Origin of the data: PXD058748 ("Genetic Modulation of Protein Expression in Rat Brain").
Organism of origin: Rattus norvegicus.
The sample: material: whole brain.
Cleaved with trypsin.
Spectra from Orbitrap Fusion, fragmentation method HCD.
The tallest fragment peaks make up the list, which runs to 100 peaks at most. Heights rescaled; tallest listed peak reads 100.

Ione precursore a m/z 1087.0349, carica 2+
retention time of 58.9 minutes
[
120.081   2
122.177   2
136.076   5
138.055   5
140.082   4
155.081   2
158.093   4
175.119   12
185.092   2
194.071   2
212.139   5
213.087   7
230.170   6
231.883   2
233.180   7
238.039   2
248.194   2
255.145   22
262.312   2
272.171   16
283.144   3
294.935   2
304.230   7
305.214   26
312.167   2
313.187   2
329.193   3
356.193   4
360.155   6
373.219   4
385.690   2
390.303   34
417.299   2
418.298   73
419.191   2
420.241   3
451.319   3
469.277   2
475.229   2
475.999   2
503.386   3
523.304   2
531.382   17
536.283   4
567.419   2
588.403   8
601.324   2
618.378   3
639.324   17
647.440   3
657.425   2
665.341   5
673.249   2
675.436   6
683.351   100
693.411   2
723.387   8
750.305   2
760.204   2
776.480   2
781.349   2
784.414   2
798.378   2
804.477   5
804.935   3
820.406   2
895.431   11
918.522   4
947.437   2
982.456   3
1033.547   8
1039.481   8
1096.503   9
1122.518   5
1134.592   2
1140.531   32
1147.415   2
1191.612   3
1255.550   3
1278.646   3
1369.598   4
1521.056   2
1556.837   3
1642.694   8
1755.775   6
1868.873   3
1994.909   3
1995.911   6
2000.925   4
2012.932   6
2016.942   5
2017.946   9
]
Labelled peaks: 120.081: imm(F) | 136.076: imm(Y) | 158.093: y1-17 | 175.119: y1 | 185.092: int. SP | 213.087: int. PD | 255.145: y2-17 | 272.171: y2 | 305.214: intact tag | 356.193: y3-17 | 360.155: int. PDF | 373.219: y3 | 390.303: a1 | 418.298: b1 | 503.386: a2 | 531.382: b2 | 536.283: y4 | 588.403: b3 | 647.440: a4 | 657.425: b4-18 | 665.341: y5-18 | 675.436: b4 | 683.351: y5 | 776.480: a5 | 781.349: y6-17 | 798.378: y6 | 804.477: b5 | 895.431: y7 | 918.522: b6 | 982.456: y8 | 1033.547: b7 | 1039.481: y9 | 1122.518: y10-18 | 1134.592: b8 | 1140.531: y10 | 1191.612: b9 | 1255.550: y11 | 1278.646: b10 | 1369.598: y12 | 1642.694: y15 | 1755.775: y16
Leading candidate: [TMTpro]-LLGSENDTGSPDFYTPR, 0.99
Precursor error: -4.9 ppm; Measured neutral mass: 2172.055 Da; Residues the ladder does not order: none